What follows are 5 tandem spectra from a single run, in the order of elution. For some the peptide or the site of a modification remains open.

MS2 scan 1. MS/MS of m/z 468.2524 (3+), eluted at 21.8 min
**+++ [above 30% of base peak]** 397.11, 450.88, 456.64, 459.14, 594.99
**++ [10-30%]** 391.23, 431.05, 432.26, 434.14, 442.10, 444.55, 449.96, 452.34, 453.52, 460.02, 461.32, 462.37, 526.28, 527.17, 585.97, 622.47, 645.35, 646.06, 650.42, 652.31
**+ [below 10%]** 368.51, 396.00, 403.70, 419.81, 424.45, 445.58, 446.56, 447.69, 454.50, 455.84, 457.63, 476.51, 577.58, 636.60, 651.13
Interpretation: IAEHLGDSQTLGR[+6.0201]
ID confidence: uncertain
What each peak is:
y4+	452.34
y12++	645.35

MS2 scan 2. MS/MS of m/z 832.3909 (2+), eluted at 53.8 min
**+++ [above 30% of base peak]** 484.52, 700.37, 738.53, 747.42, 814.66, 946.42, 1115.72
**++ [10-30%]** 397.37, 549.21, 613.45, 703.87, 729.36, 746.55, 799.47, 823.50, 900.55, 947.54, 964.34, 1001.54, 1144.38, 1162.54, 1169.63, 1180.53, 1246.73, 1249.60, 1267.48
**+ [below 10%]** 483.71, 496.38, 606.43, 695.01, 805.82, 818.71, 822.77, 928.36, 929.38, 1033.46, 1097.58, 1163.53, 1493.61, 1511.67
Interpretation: GISC[+57.0215]MNTTVSESPFK[+6.0201]
ID confidence: secure
Theoretical neutral mass: 1662.7689 Da
Explained intensity: 78%
What each peak is:
y3+	397.37
y4+	484.52
b5+	549.21
y5+	613.45
y12-H2O++	695.01
y6+	700.37
y12++	703.87
y13-H2O++	738.53
y13++	747.42
y7+	799.47
precursor-H2O++	823.50
y8+	900.55
b9-H2O+	946.42
b9-H2O+ isotope	947.54
b9+	964.34
y9+	1001.54
b10-H2O+	1033.46
y10-H2O+	1097.58
y10+	1115.72
b11-H2O+	1162.54
b11+	1180.53
y11+	1246.73
b12-H2O+	1249.60
b12+	1267.48
b14+	1511.67

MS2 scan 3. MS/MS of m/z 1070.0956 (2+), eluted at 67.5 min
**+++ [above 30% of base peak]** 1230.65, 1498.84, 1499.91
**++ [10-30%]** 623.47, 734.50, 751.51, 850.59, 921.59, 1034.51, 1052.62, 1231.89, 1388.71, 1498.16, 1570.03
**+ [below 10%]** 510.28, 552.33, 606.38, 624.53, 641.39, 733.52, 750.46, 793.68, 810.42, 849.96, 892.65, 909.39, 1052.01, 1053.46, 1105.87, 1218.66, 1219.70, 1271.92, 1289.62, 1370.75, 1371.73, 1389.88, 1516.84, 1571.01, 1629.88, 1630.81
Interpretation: LGGLTQAPGNPVLAVQINQDK[+6.0201]
ID confidence: secure
Theoretical neutral mass: 2138.1791 Da
Explained intensity: 82%
What each peak is:
y4+	510.28
b6-H2O+	552.33
y5-NH3+	606.38
y5+ or b7-H2O+	623.47
b7+	641.39
y6-H2O+	733.52
y6-NH3+	734.50
y6+	751.51
y7+	850.59
b10-NH3+	892.65
b10+	909.39
y8+	921.59
y9+	1034.51
b13+	1218.66
b13+ isotope	1219.70
y11+	1230.65
b14-H2O+	1271.92
b14+	1289.62
b15-H2O+	1370.75
b15+	1388.71
b15+ isotope	1389.88
y14+	1498.84
y14+ isotope	1499.91
b16+	1516.84
y15+	1570.03
y15+ isotope	1571.01
b17+	1629.88
b17+ isotope	1630.81

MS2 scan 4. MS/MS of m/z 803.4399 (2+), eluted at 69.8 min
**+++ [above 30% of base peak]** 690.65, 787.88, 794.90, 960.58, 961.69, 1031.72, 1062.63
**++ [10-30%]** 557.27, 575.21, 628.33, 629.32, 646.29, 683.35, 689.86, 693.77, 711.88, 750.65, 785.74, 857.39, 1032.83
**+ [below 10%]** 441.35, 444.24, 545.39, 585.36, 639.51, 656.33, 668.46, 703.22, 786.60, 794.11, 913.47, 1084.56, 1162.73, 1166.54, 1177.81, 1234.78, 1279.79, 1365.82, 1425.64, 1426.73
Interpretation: DLNTMAPGLTIQAVR[+6.0201]
ID confidence: probable
Theoretical neutral mass: 1604.8652 Da
Explained intensity: 52%
What each peak is:
b4+	444.24
b5-H2O+	557.27
b5+	575.21
b6-H2O+	628.33
b6+	646.29
y13++	689.86
precursor-H2O++	794.90
b9+	913.47
y9+	960.58
y9+ isotope	961.69
y10+	1031.72
y10+ isotope	1032.83
y11+	1162.73
b14+	1425.64

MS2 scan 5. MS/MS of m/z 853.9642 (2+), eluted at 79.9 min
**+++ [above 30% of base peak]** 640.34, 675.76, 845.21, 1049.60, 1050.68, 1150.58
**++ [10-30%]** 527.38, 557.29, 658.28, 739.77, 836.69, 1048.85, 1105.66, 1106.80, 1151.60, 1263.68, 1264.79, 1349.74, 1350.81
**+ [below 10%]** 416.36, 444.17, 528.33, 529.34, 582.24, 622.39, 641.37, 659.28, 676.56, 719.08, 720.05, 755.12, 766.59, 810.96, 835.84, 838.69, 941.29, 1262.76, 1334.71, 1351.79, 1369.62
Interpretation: LAGMALTPADWQTVVK[+6.0201]
ID confidence: probable
Theoretical neutral mass: 1705.9169 Da
Explained intensity: 65%
What each peak is:
b5+	444.17
b6+	557.29
b7-H2O+	640.34
b7-H2O+ isotope	641.37
b7+	658.28
b7+ isotope	659.28
y6+	766.59
precursor-H2O++	845.21
y9+	1049.60
y9+ isotope	1050.68
y10+	1150.58
y10+ isotope	1151.60
y11+	1263.68
y11+ isotope	1264.79
y12+	1334.71

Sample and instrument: The sample material stems from Mus musculus. The study asks which proteins are induced by TGFβ in the mouse pituitary cell line TtT/GF, which has folliculostellate and pericyte-like properties. SILAC was used: vehicle-treated cells in light medium were mixed with heavy-labelled cells treated with TGFβ or with the TGFβ receptor I inhibitor SB431542, in three experiments, with fractionated samples measured twice. Enzymatic digestion was performed using trypsin. Tandem mass spectra were obtained on LTQ Orbitrap. Fragment m/z values are accurate only to about 0.5.